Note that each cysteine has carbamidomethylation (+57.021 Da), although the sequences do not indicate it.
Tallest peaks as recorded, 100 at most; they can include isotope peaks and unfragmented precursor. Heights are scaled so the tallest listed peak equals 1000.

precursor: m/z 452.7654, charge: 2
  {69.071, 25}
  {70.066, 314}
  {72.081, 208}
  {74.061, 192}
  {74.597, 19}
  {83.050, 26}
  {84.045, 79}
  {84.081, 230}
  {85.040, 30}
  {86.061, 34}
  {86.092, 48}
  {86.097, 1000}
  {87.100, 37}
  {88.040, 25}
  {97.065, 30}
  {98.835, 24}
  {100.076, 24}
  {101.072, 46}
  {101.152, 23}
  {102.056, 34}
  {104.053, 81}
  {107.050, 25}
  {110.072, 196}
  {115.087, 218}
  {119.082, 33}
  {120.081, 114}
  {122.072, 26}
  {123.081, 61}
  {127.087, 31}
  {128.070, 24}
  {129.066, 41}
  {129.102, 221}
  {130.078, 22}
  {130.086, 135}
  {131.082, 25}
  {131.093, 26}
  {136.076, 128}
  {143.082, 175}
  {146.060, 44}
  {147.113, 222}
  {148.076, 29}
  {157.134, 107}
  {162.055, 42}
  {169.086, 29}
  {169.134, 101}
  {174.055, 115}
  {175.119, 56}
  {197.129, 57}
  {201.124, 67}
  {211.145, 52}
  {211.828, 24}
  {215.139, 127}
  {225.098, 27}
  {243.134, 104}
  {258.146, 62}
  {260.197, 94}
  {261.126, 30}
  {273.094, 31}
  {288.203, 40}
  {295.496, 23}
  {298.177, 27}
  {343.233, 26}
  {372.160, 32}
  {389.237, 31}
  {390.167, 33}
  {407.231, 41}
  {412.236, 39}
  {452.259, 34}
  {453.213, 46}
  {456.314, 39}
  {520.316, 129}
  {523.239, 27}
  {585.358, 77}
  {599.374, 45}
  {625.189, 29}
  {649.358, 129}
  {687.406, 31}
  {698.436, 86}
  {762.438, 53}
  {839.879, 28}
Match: AALEIM(ox)LK (0.99)
Modified residues: oxidation on M6
Molecular formula: C40H73N9O12S
Calculated monoisotopic mass: 903.5099 Da
Error: +7.0 ppm
Explained intensity: 47%
Bond coverage: 6 of 7
Organism: Anaerostipes caccae
Measured neutral mass: 903.516 Da
Order not shown by the fragments: none
Identified fragments:
L/I immonium 86.097
K-NH3 immonium 84.081
y1 147.113
y1-H2O 129.102
a2 115.087
b2 143.082
y1-NH3 130.086
y4 520.316
y5 649.358
y2 260.197
M immonium 104.053
E-H2O immonium 84.045
y5-CH4SO 585.358
y6 762.438
y3 407.231
y4-CH4SO 456.314
L/I immonium isotope 87.100
E immonium 102.056
int(EIM(ox)) 390.167
int(EIM(ox)-H2O) 372.160
y3-CH4SO 343.233

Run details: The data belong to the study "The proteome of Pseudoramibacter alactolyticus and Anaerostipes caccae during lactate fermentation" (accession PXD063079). Species in the dataset: Anaerostipes caccae and Pseudoramibacter alactolyticus. The protease used was trypsin. Fragment spectra were generated by HCD and measured on Q Exactive.